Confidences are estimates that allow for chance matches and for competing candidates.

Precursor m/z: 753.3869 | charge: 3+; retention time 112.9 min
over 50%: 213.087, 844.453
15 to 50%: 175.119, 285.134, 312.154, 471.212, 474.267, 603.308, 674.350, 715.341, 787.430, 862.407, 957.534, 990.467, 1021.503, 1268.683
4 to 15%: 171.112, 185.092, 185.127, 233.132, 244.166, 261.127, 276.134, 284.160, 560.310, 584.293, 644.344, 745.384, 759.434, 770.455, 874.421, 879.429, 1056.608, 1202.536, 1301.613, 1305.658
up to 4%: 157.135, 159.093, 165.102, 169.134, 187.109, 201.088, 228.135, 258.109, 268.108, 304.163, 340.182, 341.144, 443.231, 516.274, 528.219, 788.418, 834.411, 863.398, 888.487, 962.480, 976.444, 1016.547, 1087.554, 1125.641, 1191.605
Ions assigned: internal-LA-CO = 157.135; imm. W = 159.093; internal-IG = 171.112; y1 = 175.119; internal-PD-CO = 185.092; internal-LA = 185.127; internal-AE = 201.088; internal-PD = 213.087; internal-AEG = 258.109; internal-FQ = 276.134; b2 = 285.134; y2 = 304.163; internal-PDV = 312.154; internal-QPD = 341.144; b3 = 471.212; y4 = 474.267; b4 = 584.293; y5 = 603.308; y6 = 674.350; b5 = 715.341; y7 = 787.430; a6 = 834.411; y8 = 844.453; b6 = 862.407; y9 = 957.534; b7 = 990.467; y10 = 1056.608; b9 = 1202.536; y12 = 1268.683; b10 = 1301.613
Rank 1: FHWIMFQPDVIGLAEGIER
Conf.: high, 99%
Lower-ranked matches: nothing close
Modifications: none
Theoretical neutral mass: 2257.1354 Da
Precursor error: +1.5 ppm
Backbone bonds with an ion: 15 of 18
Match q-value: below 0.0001
Neutral mass: 2257.139 Da
Order not fixed by the main ion series: F1-H2, P8-D9, G16-I17
Likely interfering peptide: M[Oxidation]LSIVPLLAGGGLFETGAGGSAPK, 3+, precursor 753.74. Ions: y2 = 244.166; b2 = 261.127; y6 = 516.274; b5 = 560.310; y9 = 745.384; y10 = 874.421; b12 = 1125.641; y13 = 1191.605

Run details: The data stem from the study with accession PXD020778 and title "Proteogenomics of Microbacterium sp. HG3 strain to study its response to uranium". organism=Microbacterium sp. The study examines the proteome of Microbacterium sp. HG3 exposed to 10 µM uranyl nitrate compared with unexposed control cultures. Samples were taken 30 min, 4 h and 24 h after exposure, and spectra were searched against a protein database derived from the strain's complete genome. For digestion, trypsin was used. Mass spectrometer: Q Exactive HF.